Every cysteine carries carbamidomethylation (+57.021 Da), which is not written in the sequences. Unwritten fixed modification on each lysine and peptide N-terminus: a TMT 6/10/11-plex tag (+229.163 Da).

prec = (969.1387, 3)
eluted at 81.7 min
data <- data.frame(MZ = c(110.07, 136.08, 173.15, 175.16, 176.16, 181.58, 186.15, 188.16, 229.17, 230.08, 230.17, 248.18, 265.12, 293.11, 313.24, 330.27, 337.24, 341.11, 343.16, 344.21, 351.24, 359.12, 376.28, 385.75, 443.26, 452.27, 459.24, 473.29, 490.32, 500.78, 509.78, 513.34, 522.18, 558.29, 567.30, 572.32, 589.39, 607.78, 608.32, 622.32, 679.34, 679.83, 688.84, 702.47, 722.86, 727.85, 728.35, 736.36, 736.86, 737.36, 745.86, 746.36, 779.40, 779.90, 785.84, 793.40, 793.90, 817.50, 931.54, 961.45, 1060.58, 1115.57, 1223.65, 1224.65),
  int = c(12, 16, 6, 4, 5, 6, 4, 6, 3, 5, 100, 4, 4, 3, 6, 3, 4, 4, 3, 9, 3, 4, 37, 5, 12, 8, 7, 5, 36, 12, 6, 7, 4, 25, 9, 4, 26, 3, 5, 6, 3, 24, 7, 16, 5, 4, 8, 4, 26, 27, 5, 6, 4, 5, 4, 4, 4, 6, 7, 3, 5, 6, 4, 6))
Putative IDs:
  NKS[Phospho]DDDQNNIYENDIVNK (strong, 90%)
Theoretical neutral mass: 2904.4111 Da
Mass error: -5.8 ppm
Share of listed intensity explained: 58%
Bond coverage: 10 of 17
Source protein: Pinin/SDK/MemA domain-containing protein, putative (PF3D7_1314700, Q8IEG8)
Position in protein: 256-273
Protein's organism: Plasmodium falciparum
Stretches of unproven order: S3-I10
Fragment assignments: 136.08 = immonium Y; 230.17 = whole tag; 343.16 = int NDI; 344.21 = b1; 351.24 = b2 2+; 359.12 = int DDQ; 376.28 = y1; 385.75 = b3-H3PO4 2+; 443.26 = b4-H3PO4 2+; 473.29 = y2-NH3; 490.32 = y2; 500.78 = b5-H3PO4 2+; 522.18 = int YEND; 558.29 = b6-H3PO4 2+; 589.39 = y3; 622.32 = b7-H3PO4 2+; 679.34 = b8-H3PO4 2+; 702.47 = y4; 736.36 = b9-H3PO4 2+; 817.50 = y5; 931.54 = y6; 1060.58 = y7; 1115.57 = b6-H3PO4; 1223.65 = y8; 1224.65 = y8 isotope

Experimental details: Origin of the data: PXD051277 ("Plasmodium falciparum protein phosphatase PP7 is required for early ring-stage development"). Source organism: Plasmodium falciparum 3D7. Recorded for this sample: strain: 3D7 DiCre PP7-HA:loxP; material: schizonts (saponin-lysed parasite pellet); medium: RPMI 1640 with Albumax II in human erythrocytes; extract: SMOAC phosphopeptide enrichment, basic reversed-phase fractionation; tmt channels: vehicle (DMSO) vs rapamycin-induced PP7 disruption, 5 each; fraction: fraction 4. The protease used was trypsin. For these measurements the instrument was Orbitrap Eclipse and fragmentation was done by HCD.